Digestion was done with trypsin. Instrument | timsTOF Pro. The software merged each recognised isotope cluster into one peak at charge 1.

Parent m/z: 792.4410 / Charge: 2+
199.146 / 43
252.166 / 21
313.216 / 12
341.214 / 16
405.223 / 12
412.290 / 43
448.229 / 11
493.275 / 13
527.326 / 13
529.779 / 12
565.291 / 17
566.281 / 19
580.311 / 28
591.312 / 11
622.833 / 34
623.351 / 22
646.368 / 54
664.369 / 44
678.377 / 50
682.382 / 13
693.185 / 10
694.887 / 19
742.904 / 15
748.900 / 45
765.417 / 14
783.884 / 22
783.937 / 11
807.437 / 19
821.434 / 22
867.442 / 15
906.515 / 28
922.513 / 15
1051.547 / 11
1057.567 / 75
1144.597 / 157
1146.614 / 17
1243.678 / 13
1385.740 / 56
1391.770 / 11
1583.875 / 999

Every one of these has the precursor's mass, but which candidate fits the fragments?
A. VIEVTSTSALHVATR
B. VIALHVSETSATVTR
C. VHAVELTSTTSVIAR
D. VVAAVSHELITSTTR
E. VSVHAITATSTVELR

D, sequence VVAAVSHELITSTTR.

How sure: confident, 99%
Explained peaks: 565.291 (y5+), 678.377 (y6+), 1057.567 (y9+), 1144.597 (y10+), 1243.678 (y11+), 1385.740 (y13+), 742.904 (y14++), 199.146 (b2+), 341.214 (b4+), 527.326 (b6+), 664.369 (b7+), 906.515 (b9+), 252.166 (b3-H2O+), 646.368 (b7-H2O+), 1391.770 (b14-H2O+), 783.937 (parent-NH3++), 1583.875 (parent+), 493.275 (int(HELI))